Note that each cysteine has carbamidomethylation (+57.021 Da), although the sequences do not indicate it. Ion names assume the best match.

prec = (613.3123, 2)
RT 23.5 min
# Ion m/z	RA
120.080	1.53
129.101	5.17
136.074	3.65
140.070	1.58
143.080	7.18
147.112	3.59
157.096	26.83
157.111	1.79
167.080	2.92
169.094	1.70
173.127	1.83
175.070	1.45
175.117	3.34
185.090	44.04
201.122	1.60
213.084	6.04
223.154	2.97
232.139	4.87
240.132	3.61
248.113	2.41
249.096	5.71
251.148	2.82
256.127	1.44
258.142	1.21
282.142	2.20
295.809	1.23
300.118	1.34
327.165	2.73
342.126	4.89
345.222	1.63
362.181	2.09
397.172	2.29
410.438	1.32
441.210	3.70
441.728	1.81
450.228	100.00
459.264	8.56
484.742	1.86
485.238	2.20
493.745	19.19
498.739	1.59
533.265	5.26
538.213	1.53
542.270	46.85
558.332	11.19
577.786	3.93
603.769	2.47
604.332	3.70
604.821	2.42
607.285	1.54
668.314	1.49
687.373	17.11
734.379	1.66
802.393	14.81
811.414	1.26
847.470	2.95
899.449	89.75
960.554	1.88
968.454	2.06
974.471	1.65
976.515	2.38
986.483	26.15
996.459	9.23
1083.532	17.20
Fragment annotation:
- b2, 143.080
- int PS-CO, 157.096
- int PS-H2O, 167.080
- int AP, 169.094
- y1, 175.117
- int PS, 185.090
- int PD, 213.084
- y2, 232.139
- b3, 240.132
- int APS, 256.127
- int PSP, 282.142
- int SPD, 300.118
- b4, 327.165
- int PDE, 342.126
- y3, 345.222
- y8^2, 450.228
- y4, 459.264
- y9-H2O^2, 484.742
- y9^2, 493.745
- y10-H2O^2, 533.265
- y10^2, 542.270
- y5, 558.332
- y11^2, 577.786
- y6, 687.373
- y7, 802.393
- y8, 899.449
- y9, 986.483
- y10, 1083.532
Putative peptide: AAPSPDEVNIGR
Probability correct: 0.99
PTMs: none
Mass error: +0.1 ppm
Bonds covered: 11 of 11
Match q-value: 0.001
Stretches of unproven order: none

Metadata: Proteins were proteolysed with trypsin. Instrument used: Orbitrap Exploris 480. Fragmentation used: HCD.